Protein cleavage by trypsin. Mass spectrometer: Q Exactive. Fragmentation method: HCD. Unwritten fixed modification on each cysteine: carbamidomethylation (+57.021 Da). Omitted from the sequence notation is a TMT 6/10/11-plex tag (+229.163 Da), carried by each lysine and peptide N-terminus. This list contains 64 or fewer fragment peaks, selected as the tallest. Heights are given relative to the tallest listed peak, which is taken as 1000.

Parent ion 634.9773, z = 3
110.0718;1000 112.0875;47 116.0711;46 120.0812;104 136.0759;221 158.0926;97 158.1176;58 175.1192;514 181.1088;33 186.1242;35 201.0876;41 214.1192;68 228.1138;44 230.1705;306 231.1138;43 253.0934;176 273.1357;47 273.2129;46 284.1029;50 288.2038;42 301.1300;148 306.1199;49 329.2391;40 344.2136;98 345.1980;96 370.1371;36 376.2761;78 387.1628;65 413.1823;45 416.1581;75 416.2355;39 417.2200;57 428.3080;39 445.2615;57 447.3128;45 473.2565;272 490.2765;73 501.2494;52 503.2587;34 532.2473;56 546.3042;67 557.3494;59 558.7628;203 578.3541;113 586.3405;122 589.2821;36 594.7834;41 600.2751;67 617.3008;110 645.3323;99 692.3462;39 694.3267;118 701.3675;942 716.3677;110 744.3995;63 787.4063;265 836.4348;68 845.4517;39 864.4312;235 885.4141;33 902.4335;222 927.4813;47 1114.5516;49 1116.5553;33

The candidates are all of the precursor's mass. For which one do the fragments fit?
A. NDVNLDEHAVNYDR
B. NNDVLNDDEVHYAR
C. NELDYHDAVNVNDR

C, namely NELDYHDAVNVNDR.

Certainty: 99%
Labelled peaks:
- 110.0718: imm H
- 112.0875: imm R-NH3
- 136.0759: imm Y
- 158.0926: y1-NH3
- 175.1192: y1
- 186.1242: int(VN-CO)
- 214.1192: int(VN)
- 230.1705: whole tag
- 253.0934: int(HD)
- 273.1357: int(YH-CO)
- 301.1300: int(YH)
- 344.2136: b1
- 387.1628: y3-NH3
- 416.1581: int(DYH)
- 445.2615: a2
- 473.2565: b2
- 501.2494: b6^2
- 503.2587: y4
- 558.7628: b7^2
- 586.3405: b3
- 600.2751: y5-NH3
- 617.3008: y5
- 701.3675: b4
- 716.3677: y6
- 787.4063: y7
- 836.4348: a5
- 864.4312: b5
- 885.4141: y8-NH3
- 902.4335: y8